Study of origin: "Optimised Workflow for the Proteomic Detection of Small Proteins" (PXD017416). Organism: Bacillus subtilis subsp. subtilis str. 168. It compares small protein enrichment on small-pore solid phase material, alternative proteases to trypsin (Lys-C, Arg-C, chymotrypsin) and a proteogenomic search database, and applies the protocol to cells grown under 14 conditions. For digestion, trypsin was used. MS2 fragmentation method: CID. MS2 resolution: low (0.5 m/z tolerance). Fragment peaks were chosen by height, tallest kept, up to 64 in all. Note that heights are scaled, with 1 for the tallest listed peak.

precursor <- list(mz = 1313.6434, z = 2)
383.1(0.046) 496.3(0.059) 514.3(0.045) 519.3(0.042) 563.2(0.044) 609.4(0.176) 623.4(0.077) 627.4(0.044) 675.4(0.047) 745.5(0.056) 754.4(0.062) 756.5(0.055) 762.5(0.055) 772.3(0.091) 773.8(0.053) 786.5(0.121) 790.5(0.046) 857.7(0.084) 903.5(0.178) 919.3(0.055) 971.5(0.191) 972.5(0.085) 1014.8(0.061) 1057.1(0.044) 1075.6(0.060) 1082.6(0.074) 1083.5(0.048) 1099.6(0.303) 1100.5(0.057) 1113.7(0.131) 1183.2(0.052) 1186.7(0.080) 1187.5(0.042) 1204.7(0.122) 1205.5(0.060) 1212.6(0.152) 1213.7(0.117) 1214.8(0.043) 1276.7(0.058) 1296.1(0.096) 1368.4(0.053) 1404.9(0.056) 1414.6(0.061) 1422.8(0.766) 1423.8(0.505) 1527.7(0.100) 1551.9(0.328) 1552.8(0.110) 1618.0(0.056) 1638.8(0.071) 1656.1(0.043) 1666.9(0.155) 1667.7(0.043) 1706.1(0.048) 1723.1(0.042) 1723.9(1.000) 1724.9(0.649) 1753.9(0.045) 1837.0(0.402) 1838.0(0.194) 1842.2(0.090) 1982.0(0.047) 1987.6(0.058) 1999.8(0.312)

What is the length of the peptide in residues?
Length: 23 residues.

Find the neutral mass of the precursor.
It comes to 2625.272 Da, via (m/z − 1.00728) × 2.

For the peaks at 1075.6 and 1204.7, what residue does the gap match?
The distance between the peaks is 129.1, which fits the residue mass of glutamate (E), 129.0.

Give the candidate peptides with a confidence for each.
- EDGVLIYIGDEPLLQNAYSC[+57.0215]QTK: 99%

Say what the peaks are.
b4-H2O	383.1
b5-H2O	496.3
b5	514.3
y4-NH3	519.3
b6-H2O	609.4
y5	623.4
b6	627.4
a7	762.5
y6	786.5
b7	790.5
b8	903.5
y16++	919.3
y8	971.5
y8 M+1	972.5
y18++	1057.1
b10	1075.6
y9-NH3	1082.6
y9-NH3 M+1	1083.5
y9	1099.6
y9 M+1	1100.5
y19++	1113.7
b11-H2O	1186.7
b11-H2O M+1	1187.5
b11	1204.7
y10	1212.6
y10 M+1	1213.7
y12-H2O	1404.9
y12	1422.8
y12 M+1	1423.8
y13	1551.9
y13 M+1	1552.8
b15-NH3	1638.8
b15	1656.1
y14	1666.9
y14 M+1	1667.7
y15	1723.9
y15 M+1	1724.9
y16	1837.0
y16 M+1	1838.0
y17-H2O	1982.0
y17	1999.8